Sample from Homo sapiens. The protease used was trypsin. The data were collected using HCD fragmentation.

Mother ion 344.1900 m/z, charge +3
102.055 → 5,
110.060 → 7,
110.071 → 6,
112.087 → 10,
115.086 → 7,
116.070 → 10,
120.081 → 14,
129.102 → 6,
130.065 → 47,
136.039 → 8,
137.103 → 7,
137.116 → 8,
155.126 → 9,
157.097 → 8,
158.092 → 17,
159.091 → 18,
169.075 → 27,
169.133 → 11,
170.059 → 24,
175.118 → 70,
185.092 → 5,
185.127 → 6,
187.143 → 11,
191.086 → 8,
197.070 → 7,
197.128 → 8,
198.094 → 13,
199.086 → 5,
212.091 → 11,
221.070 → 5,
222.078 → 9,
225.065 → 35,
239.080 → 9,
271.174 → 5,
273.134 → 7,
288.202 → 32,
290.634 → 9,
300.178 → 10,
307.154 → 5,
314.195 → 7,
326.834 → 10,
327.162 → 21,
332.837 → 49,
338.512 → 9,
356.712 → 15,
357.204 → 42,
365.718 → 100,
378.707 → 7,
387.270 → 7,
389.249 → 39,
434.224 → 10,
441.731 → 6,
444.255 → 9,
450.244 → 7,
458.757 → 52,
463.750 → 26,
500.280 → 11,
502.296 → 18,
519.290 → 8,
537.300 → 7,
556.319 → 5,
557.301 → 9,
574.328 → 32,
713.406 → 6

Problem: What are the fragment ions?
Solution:
175.118  y1
288.202  y2
389.249  y3
574.328  y5
365.718  y6++
458.757  y7++
158.092  y1-NH3
271.174  y2-NH3
500.280  y4-NH3
556.319  y5-H2O
557.301  y5-NH3
713.406  y6-NH3
356.712  y6-H2O++
357.204  y6-NH3++
450.244  y7-NH3++
273.134  a2
338.512  prec-NH3+++
112.087  imm. R-NH3
159.091  imm. W

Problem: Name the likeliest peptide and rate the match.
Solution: NWRGQTIR - 0.90

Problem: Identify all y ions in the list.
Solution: y1, y2, y3, y5, y6 and y7.

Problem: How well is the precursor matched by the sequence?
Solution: Calculation gives m/z 344.1895, hence an error of +1.3 ppm.

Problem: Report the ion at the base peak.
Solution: The ion y6++ accounts for m/z 365.718: the last 6 residues (RGQTIR), charge 2+.